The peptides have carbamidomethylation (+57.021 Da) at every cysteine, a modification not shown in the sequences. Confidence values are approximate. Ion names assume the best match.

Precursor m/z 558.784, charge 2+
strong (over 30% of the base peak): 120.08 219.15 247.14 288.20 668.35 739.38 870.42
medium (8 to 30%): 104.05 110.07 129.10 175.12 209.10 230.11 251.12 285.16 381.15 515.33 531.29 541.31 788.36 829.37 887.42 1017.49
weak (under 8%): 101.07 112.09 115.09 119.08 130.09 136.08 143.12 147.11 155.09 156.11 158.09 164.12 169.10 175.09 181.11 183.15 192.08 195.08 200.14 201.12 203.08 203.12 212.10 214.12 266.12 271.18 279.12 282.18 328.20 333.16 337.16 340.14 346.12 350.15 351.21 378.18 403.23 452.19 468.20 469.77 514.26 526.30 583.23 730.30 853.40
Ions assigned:
175.12,y1
288.20,y2
403.23,y3
531.29,y4
668.35,y5
739.38,y6
870.42,y7
1017.49,y8
247.14,b2
378.18,b3
829.37,b7
158.09,y1-NH3
271.18,y2-NH3
514.26,y4-NH3
853.40,y7-NH3
219.15,a2
175.09,int MA-CO
181.11,int AH-CO
203.08,int MA
209.10,int AH
251.12,int FM-CO
266.12,int HQ
279.12,int FM
337.16,int AHQ
340.14,int MAH
350.15,int FMA
381.15,int HQD
452.19,int AHQD
468.20,int MAHQ
101.07,imm(Q)
104.05,imm(M)
110.07,imm(H)
112.09,imm(R-NH3)
120.08,imm(F)
Match: VFMAHQDLR 0.99
PTMs: none
Matched intensity: 81%
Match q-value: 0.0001
Taxon: Homo sapiens
Precursor neutral mass: 1115.553 Da

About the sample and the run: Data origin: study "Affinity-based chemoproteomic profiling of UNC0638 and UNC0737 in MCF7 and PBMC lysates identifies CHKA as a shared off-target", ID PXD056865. The analysed material came from Homo sapiens. Experimental condition: strain: peripheral blood mononuclear cells; material: whole cell lysate; extract: affinity pull-down on immobilised UNC0965 (biotinylated UNC0638). Enzyme: trypsin. What were the spectra measured on? Q Exactive. Fragment peaks have been charge-reduced to 1+ wherever their charge could be determined.